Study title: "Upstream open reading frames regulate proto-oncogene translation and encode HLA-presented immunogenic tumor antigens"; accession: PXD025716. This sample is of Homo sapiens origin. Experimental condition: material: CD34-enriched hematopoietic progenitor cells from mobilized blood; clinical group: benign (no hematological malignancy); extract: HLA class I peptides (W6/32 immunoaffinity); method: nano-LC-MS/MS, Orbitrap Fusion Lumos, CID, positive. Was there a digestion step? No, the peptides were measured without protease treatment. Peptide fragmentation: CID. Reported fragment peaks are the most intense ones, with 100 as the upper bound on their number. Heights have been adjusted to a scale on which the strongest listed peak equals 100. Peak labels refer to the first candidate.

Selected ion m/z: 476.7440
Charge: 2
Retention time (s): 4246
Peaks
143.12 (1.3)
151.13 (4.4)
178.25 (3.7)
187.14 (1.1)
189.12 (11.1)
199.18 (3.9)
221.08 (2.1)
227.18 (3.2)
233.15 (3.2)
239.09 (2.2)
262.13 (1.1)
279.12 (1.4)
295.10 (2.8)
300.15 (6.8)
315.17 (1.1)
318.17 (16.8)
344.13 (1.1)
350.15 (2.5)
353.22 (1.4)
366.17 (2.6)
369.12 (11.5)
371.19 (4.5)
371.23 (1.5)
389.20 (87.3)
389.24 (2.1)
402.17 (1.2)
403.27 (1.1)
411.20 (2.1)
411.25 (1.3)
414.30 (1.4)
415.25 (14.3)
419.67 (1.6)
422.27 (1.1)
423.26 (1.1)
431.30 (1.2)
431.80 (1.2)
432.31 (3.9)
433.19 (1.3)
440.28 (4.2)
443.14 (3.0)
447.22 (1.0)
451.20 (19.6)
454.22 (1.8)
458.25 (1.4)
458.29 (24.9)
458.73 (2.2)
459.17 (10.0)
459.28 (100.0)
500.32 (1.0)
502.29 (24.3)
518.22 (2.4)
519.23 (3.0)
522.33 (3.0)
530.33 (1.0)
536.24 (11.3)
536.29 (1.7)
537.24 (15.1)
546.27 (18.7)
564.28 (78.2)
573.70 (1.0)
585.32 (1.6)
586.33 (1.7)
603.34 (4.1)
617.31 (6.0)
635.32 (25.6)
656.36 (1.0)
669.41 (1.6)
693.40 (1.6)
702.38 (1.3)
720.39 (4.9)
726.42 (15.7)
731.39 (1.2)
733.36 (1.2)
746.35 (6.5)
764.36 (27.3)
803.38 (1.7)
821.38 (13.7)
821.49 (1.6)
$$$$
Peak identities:
| m/z | ion |
|---|---|
| 189.12 | y2 +GL |
| 318.17 | y3 +E |
| 389.20 | y4 +A |
| 502.29 | y5 +I |
| 603.34 | y6 +T |
| 279.12 | b2 +FM |
| 350.15 | b3 +A |
| 451.20 | b4 +T |
| 564.28 | b5 +I |
| 635.32 | b6 +A |
| 764.36 | b7 +E |
| 821.38 | b8 +G |
| 300.15 | y3-18 |
| 371.19 | y4-18 |
| 585.32 | y6-18 |
| 656.36 | y7-18 |
| 433.19 | b4-18 |
| 546.27 | b5-18 |
| 617.31 | b6-18 |
| 746.35 | b7-18 |
| 803.38 | b8-18 |
| 536.29 | a5 |
Candidate: FMATIAEGL - firm
Elemental formula: C43H69N9O13S
Bonds covered: 7 of 8
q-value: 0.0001
Protein's organism: Homo sapiens
Observed mass: 951.473 Da
Order not shown by the fragments: F1-M2